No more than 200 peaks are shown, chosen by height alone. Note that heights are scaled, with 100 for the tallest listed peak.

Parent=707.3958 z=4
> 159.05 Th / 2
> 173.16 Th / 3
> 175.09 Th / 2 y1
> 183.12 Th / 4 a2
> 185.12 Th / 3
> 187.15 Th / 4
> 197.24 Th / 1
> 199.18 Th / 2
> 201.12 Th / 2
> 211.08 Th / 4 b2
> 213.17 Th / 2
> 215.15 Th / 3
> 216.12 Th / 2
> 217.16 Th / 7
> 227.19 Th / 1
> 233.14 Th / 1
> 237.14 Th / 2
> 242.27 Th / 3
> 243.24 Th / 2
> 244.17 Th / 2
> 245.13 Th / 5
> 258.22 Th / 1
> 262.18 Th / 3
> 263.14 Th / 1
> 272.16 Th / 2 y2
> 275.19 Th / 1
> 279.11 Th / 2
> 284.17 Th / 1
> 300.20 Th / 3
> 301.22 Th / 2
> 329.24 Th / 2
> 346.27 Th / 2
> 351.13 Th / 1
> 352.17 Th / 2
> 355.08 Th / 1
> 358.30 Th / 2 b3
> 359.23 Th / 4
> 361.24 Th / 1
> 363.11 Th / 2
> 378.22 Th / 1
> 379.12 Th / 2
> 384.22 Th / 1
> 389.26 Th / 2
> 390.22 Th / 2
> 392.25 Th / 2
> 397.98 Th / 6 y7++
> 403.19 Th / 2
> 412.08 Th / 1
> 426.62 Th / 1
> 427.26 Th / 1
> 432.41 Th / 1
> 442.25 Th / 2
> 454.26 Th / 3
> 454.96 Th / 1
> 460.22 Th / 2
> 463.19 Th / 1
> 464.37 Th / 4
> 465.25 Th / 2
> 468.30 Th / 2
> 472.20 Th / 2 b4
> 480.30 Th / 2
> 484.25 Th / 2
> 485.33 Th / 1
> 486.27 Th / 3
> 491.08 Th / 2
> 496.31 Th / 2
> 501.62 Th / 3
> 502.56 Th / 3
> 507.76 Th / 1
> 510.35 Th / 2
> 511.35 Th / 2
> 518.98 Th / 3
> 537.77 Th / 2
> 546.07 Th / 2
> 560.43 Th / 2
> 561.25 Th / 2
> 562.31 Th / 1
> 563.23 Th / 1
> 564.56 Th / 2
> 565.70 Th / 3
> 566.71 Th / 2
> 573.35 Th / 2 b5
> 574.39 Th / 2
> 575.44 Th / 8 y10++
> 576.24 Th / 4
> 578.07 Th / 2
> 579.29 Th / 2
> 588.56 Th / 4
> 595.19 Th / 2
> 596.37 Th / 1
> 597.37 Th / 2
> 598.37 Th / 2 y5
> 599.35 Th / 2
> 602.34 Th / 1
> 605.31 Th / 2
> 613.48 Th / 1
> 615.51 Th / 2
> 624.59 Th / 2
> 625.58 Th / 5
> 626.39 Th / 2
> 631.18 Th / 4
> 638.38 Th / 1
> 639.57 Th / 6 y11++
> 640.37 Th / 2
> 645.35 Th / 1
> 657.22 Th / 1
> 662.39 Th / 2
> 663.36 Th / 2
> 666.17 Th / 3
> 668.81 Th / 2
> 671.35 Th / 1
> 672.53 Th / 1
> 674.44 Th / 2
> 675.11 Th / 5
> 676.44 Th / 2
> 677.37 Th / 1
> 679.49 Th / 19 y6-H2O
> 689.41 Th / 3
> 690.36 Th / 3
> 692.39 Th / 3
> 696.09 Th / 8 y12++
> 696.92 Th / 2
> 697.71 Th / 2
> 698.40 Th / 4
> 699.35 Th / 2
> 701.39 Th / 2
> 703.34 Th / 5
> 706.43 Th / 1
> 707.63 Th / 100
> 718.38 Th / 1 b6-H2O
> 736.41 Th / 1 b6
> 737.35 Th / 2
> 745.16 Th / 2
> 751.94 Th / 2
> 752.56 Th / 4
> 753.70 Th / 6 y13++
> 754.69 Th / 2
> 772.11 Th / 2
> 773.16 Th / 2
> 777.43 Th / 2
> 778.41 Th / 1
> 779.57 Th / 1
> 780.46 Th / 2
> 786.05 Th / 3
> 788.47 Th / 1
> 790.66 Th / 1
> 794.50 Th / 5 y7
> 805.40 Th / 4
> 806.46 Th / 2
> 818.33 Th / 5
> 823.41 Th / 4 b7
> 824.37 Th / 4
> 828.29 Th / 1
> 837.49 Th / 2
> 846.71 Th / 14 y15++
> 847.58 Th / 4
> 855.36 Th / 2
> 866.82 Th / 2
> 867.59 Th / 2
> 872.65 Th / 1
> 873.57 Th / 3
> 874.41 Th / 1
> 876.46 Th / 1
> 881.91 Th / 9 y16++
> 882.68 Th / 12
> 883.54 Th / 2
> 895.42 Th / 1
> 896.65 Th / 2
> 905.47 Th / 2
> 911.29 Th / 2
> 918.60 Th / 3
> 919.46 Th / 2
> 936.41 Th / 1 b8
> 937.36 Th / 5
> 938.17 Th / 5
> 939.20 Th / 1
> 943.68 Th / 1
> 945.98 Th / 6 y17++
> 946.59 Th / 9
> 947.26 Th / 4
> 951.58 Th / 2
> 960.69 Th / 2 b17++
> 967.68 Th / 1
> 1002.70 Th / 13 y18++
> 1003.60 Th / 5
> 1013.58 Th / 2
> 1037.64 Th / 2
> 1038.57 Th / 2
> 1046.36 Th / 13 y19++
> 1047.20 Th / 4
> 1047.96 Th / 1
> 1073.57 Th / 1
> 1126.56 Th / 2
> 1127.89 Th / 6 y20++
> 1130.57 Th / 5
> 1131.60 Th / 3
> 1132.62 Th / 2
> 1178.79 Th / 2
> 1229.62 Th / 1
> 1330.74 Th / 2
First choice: LPFNTYSIQAGEDLKIEIPVIGRPR
Confidence in the match: 99%
Other candidates: none
PTMs: none; Bond coverage: 18 of 24; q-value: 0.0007; Stretches of unproven order: L1-P2, G11-E12, I16-E17, P19-V20, I21-R23

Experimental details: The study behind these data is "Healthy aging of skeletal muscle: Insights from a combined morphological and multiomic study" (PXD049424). The sample was taken from Homo sapiens. Protein digestion was performed with trypsin. Fragment spectra were generated by HCD and measured on Orbitrap Fusion Lumos. Expect fragment mass errors of up to 0.5 m/z.